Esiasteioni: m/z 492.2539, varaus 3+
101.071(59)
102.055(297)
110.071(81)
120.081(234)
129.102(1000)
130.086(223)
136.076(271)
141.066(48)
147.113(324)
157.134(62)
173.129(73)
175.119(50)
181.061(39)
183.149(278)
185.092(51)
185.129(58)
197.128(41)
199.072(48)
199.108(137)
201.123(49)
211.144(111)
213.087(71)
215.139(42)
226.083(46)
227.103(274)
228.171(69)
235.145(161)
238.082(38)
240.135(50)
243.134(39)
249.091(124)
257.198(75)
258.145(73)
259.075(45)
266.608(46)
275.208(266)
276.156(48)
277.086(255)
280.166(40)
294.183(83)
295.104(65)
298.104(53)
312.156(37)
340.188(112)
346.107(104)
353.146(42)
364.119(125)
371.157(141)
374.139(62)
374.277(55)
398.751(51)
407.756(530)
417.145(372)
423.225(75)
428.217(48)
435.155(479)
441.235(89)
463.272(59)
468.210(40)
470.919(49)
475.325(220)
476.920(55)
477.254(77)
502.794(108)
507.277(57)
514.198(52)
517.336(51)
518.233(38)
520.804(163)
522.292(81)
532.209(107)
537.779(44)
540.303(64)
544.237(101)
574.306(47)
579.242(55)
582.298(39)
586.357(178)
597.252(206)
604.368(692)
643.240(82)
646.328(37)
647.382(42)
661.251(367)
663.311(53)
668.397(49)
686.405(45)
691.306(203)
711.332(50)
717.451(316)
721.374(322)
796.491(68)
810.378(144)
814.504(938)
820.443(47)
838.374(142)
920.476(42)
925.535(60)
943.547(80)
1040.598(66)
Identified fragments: 147.113: y1 +K, 275.208: y2 +K, 374.277: y3 +V, 475.325: y4 +T, 604.368: y5 +E, 717.451: y6 +I, 814.504: y7 +P, 407.756: y7(2+), 943.547: y8 +E, 1040.598: y9 +P, 520.804: y9(2+), 277.086: b2 +M(+15.99)E, 364.119: b3 +S, 435.155: b4 +A, 532.209: b5 +P, 661.251: b6 +E, 129.102: y1-H2O, 130.086: y1-NH3, 257.198: y2-H2O, 586.357: y5-H2O, 796.491: y7-H2O, 398.751: y7-H2O(2+), 925.535: y8-H2O, 463.272: y8-H2O(2+), 213.087: b2-CH4SO, 259.075: b2-H2O, 346.107: b3-H2O, 371.157: b4-CH4SO, 417.145: b4-H2O, 468.210: b5-CH4SO, 514.198: b5-H2O, 597.252: b6-CH4SO, 643.240: b6-H2O, 249.091: a2, 470.919: prec-CH4SO(3+), 173.129: internal TV-CO, 183.149: internal PI-CO, 199.108: internal PE-CO, 201.123: internal TV, 211.144: internal PI, 215.139: internal IE-CO, 227.103: internal PE, 228.171: internal VK, 243.134: internal IE, 340.188: internal EPI, 441.235: internal PIET, 540.303: internal PIETV, 668.397: internal PIETVK, 102.055: imm. E
Plausible peptides:
  M(+15.99)ESAPEPIETVKK (99%)
Share of listed intensity explained: 71%; Residues the ladder does not order: M1-E2

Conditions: Taxon: Borreliella burgdorferi. Experimental condition: run type: fraction series; strain: B31-5A4; extract: total proteome, high pH reversed-phase fractionation; fraction: fraction 7.